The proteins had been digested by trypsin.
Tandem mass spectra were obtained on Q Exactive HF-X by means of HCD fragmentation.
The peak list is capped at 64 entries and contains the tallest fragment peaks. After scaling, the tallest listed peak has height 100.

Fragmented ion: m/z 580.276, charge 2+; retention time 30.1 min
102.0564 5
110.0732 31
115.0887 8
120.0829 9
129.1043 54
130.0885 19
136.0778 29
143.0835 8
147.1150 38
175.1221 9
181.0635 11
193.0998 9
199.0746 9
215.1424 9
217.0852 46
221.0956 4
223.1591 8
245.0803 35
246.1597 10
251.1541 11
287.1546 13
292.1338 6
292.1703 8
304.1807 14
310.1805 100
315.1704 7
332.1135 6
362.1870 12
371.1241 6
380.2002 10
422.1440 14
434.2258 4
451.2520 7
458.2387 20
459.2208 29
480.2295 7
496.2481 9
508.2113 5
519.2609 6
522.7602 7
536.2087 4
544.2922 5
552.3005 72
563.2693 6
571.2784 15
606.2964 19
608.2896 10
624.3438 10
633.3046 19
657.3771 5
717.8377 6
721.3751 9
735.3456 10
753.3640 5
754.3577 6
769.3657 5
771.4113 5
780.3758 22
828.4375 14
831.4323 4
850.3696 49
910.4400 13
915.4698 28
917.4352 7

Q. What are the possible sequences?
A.
1. DESGFKADYK [99%]

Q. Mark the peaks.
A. 102.0564 is immonium E | 120.0829 is immonium F | 129.1043 is y1-H2O | 130.0885 is y1-NH3 | 136.0778 is immonium Y | 147.1150 is y1 | 217.0852 is a2 | 245.0803 is b2 | 292.1338 is internal SGF | 292.1703 is y2-H2O | 310.1805 is y2 | 315.1704 is internal KAD | 332.1135 is b3 | 371.1241 is b4-H2O | 458.2387 is y8(2+) | 496.2481 is y4 | 508.2113 is a5 | 522.7602 is y9(2+) | 536.2087 is b5 | 624.3438 is y5 | 735.3456 is b7 | 771.4113 is y6 | 828.4375 is y7 | 850.3696 is b8 | 915.4698 is y8